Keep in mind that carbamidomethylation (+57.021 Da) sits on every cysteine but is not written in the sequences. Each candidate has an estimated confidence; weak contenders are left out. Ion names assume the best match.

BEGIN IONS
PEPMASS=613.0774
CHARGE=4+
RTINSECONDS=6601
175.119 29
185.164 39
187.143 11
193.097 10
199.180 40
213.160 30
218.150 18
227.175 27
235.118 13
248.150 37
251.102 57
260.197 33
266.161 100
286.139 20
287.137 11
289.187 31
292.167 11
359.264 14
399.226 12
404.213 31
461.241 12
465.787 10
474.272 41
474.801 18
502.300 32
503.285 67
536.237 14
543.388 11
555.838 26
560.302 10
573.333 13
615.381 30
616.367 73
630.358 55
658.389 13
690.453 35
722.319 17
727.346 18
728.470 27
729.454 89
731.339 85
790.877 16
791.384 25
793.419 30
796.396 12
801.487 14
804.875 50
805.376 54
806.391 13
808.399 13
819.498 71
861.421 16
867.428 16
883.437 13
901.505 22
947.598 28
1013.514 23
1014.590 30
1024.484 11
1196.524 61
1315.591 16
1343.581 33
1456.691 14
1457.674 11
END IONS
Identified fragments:
m/z 218.150: y2+
m/z 289.187: y3+
m/z 502.300: y5+
m/z 615.381: y6+
m/z 728.470: y7+
m/z 266.161: b2+
m/z 731.339: b13++
m/z 804.875: b14++
m/z 861.421: b15++
m/z 248.150: b2-H2O+
m/z 805.376: b14++ 13C
Sequences that fit:
- HKPEFTPHVDTGDFIIIVNAAK | 90%
Modified residues: none | Chemical formula: C113H173N29O32 | Bond coverage: 8 of 21 | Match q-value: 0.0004
Another precursor seems to contribute: DYKEFLAVLK, charge 2, m/z 613.34; its peaks: y2+ 260.197, y3+ 359.264, b4+ 536.237, y5+ 543.388, y6+ 690.453, y7+ 819.498, b7+ 867.428, y8+ 947.598

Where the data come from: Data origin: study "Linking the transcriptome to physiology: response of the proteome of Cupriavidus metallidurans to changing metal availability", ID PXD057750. Sample from Cupriavidus metallidurans CH34. Sample conditions: medium: Tris-buffered mineral salt medium with sodium gluconate. The peptides come from proteins digested with trypsin. Data were collected with HCD fragmentation on Orbitrap Exploris 480.